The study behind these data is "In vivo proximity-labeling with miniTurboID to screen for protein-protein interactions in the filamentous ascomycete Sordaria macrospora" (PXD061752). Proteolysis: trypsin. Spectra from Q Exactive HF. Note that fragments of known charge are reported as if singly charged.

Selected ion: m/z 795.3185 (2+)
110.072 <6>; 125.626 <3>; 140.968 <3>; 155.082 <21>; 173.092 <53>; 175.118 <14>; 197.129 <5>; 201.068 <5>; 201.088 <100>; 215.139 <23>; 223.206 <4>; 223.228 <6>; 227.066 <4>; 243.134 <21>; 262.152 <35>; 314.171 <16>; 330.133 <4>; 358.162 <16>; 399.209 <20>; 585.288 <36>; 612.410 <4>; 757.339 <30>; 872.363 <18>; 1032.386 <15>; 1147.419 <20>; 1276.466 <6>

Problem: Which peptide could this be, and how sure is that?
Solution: AELEDC[Carbamidomethyl]N[Deamidated]GDWHSR - 0.99

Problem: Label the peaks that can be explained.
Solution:
immonium H	110.072
a2	173.092
y1	175.118
b2	201.088
internal EL-CO	215.139
internal EL	243.134
y2	262.152
b3	314.171
internal LED	358.162
y3	399.209
y4	585.288
y6	757.339
y7	872.363
y8	1032.386
y9	1147.419
y10	1276.466

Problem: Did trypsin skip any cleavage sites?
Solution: Count: 0.

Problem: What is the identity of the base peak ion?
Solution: That peak, m/z 201.088, is b2: the first 2 residues (AE), charge 1+.

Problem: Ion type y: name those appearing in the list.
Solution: y1, y2, y3, y4, y6, y7, y8, y9 and y10.